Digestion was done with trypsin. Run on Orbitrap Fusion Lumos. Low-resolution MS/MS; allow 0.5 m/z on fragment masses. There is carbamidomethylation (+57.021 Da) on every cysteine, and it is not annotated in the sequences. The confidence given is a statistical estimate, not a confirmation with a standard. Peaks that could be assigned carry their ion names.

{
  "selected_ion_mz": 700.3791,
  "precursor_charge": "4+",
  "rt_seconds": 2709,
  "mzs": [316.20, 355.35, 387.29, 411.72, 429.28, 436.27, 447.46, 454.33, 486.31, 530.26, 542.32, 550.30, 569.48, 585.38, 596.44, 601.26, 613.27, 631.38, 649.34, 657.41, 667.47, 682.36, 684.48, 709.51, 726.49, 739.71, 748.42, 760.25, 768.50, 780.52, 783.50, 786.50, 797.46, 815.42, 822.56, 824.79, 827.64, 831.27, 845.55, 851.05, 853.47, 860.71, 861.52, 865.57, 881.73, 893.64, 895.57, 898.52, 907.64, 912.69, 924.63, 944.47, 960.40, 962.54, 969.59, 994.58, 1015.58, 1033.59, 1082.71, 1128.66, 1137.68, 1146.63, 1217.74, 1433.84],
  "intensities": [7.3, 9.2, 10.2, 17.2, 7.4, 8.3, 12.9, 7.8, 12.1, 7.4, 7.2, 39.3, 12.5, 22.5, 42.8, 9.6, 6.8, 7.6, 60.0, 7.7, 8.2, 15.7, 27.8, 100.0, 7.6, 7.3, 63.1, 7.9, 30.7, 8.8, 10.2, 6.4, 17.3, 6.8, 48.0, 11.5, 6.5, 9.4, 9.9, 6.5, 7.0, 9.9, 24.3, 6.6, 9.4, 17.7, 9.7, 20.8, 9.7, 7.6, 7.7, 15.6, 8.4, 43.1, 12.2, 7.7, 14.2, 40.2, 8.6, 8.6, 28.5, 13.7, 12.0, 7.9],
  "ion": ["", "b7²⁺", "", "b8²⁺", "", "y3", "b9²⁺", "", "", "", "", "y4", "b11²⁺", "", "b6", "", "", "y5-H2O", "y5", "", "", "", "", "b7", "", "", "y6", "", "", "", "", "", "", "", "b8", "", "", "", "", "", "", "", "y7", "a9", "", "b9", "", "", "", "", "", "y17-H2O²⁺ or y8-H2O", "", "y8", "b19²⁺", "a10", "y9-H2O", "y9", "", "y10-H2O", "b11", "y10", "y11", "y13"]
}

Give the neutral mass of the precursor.
Computed: 2797.487 Da. Method: (m/z − 1.00728) × 4.

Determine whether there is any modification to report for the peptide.
Yes. To report: oxidation on M25.

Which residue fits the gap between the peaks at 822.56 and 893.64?
Measured gap 71.08 versus residue mass 71.04: a match to alanine (A).

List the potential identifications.
SGKPLLIIAEDVESEALATLVVNNM[+15.9949]R [99%]